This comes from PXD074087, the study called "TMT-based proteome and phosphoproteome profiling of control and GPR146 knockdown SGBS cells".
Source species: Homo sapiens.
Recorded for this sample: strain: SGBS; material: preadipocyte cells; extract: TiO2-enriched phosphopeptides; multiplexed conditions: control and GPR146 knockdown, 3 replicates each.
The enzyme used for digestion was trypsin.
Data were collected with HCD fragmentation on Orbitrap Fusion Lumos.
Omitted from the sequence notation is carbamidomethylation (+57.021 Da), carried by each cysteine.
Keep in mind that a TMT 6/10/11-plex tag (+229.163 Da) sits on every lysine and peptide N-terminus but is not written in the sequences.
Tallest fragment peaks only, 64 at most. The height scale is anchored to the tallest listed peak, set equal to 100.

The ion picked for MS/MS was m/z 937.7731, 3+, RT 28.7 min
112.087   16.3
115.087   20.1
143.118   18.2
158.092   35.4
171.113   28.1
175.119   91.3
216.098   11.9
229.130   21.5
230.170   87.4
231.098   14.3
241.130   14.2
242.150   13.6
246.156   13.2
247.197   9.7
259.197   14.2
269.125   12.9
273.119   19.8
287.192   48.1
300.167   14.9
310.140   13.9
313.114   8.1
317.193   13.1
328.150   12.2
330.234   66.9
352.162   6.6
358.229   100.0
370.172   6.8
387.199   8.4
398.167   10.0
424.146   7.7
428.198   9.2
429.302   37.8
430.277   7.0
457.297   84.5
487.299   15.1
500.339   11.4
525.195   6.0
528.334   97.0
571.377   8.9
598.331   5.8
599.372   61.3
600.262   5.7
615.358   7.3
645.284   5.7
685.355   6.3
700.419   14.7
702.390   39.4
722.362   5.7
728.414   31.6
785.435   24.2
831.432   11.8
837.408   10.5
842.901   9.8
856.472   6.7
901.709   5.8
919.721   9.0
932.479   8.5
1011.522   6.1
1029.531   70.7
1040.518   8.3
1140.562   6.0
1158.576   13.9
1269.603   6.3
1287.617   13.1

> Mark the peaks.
[(175.119, "y1"), (246.156, "y2"), (317.193, "y3"), (430.277, "y4"), (487.299, "y5"), (615.358, "y6"), (702.390, "y7"), (831.432, "y8"), (932.479, "y9"), (1029.531, "y10"), (1158.576, "y11"), (1287.617, "y12"), (722.362, "y13²⁺"), (837.408, "y15²⁺"), (287.192, "b1"), (358.229, "b2"), (457.297, "b3"), (528.334, "b4"), (599.372, "b5"), (728.414, "b6"), (785.435, "b7"), (856.472, "b8"), (158.092, "y1-NH3"), (229.130, "y2-NH3"), (300.167, "y3-NH3"), (598.331, "y6-NH3"), (1011.522, "y10-H2O"), (1140.562, "y11-H2O"), (1269.603, "y12-H2O"), (1040.518, "b10-H3PO4"), (842.901, "b15-H3PO4²⁺"), (259.197, "a1"), (330.234, "a2"), (429.302, "a3"), (500.339, "a4"), (571.377, "a5"), (700.419, "a6"), (143.118, "internal AV-CO"), (171.113, "internal AV"), (216.098, "internal SQ"), (231.098, "internal TE"), (242.150, "internal AVA"), (273.119, "internal SQG"), (310.140, "internal EPT-H2O"), (328.150, "internal EPT"), (387.199, "internal TER"), (600.262, "internal PTESQG"), (112.087, "imm. R-NH3"), (230.170, "cleaved tag")]

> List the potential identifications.
GAVAAEGAS(+79.97)DTEREEPTESQGLAAR (probable, 95%)

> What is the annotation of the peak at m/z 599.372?
What appears at m/z 599.372 is b5, namely the first 5 residues (GAVAA), charge 1+.

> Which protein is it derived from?
PHD and RING finger domain-containing protein 1 (PHRF1, Q9P1Y6), residues 907 to 931.

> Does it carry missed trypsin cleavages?
After R13; 1 in total.

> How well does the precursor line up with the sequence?
Expected m/z 937.7714; deviation +1.9 ppm.